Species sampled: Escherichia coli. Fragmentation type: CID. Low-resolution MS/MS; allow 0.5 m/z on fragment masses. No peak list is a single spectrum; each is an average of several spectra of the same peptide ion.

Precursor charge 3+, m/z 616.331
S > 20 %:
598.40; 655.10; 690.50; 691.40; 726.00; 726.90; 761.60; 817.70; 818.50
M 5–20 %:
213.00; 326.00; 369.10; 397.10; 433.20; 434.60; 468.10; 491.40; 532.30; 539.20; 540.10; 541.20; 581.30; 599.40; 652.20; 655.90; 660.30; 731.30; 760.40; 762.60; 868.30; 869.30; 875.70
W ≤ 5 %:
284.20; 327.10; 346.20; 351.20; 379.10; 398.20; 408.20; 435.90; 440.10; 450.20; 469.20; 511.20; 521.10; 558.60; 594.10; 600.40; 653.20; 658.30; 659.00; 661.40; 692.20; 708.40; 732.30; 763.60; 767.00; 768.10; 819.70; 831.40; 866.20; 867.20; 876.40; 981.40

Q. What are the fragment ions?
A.
346.20 → y(4)
433.20 → y(5)
660.30 → y(7)
731.30 → y(8)
868.30 → y(9)
434.60 → y(9)^2
981.40 → y(10)
491.40 → y(10)^2
541.20 → y(11)^2
598.40 → y(12)^2
655.10 → y(13)^2
690.50 → y(14)^2
726.00 → y(15)^2
761.60 → y(16)^2
817.70 → y(17)^2
875.70 → y(18)^2
213.00 → b(2)
326.00 → b(3)
397.10 → b(4)
468.10 → b(5)
539.20 → b(6)
652.20 → b(7)
658.30 → b(13)^2
379.10 → b(4)-18
450.20 → b(5)-18
511.20 → a(6)
398.20 → b(4) M+1
469.20 → b(5) M+1
653.20 → b(7) M+1
661.40 → y(7) M+1
732.30 → y(8) M+1
869.30 → y(9) M+1

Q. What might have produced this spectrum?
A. PDIAAAIDVIHAQVSGGGR, 0.99

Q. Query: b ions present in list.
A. b2, b3, b4, b5, b6, b7 and b13.

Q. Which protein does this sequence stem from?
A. N-acetylmuramic acid 6-phosphate etherase (murQ, P76535), residues 46 to 64.

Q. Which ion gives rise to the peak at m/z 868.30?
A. That peak, m/z 868.30, is y(9): the last 9 residues (HAQVSGGGR), charge 1+.

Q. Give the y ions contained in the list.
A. y4, y5, y7, y8, y9, y10, y11, y12, y13, y14, y15, y16, y17 and y18.